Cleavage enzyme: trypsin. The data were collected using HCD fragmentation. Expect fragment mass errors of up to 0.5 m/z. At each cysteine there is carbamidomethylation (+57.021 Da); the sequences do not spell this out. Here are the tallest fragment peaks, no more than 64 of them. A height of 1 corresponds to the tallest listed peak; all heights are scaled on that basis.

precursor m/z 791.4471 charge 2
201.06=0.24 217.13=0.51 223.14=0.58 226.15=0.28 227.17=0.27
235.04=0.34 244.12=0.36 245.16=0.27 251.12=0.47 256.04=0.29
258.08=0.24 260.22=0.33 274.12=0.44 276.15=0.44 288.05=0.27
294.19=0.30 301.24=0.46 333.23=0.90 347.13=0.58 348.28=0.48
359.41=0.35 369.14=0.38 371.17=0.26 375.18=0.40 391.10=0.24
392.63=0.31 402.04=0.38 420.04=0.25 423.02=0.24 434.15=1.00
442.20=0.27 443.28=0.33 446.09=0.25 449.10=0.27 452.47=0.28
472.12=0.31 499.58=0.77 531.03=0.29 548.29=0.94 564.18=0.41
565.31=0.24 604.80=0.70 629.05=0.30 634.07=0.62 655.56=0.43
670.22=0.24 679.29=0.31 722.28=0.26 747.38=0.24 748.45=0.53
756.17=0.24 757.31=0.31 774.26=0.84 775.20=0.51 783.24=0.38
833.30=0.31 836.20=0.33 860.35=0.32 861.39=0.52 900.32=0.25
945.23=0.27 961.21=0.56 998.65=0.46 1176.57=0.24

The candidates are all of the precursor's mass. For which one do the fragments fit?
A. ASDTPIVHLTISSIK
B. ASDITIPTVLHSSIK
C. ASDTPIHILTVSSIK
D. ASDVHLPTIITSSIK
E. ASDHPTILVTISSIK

Select C (ASDTPIHILTVSSIK).

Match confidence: 99%
Marked peaks: b3-H2O = 256.04, y2 = 260.22, b3 = 274.12, y3 = 347.13, b4 = 375.18, y4 = 434.15, b5 = 472.12, y6 = 634.07, b7 = 722.28, y7 = 747.38, y14++ = 756.17, y8 = 860.35